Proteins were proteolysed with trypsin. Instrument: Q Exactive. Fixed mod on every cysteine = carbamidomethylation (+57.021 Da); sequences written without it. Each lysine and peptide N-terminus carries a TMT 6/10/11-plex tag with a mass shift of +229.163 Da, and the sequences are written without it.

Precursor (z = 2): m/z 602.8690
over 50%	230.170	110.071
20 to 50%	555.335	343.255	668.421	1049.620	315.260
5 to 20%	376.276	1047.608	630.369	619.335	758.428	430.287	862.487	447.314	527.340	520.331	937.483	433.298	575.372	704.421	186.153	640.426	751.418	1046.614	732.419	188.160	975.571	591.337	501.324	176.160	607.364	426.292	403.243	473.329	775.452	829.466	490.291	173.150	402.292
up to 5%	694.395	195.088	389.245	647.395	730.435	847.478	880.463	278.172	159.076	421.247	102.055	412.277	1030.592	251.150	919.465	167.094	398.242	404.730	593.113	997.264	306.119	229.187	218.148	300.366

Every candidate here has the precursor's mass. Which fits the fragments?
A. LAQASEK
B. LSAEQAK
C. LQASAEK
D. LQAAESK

Chosen: B (LSAEQAK). A count of matched b and y ions gives 4 for A, 12 for B, 4 for C and 4 for D.

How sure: 0.99
Identified fragments: imm(E) (102.055); tag ion (230.170); a1 (315.260); b1 (343.255); y1 (376.276); a2 (402.292); b2-H2O (412.277); b2 (430.287); y2 (447.314); a3 (473.329); b3 (501.324); y3 (575.372); b4 (630.369); y4 (704.421); a5 (730.435); b5 (758.428); y5 (775.452); b6 (829.466); y6 (862.487)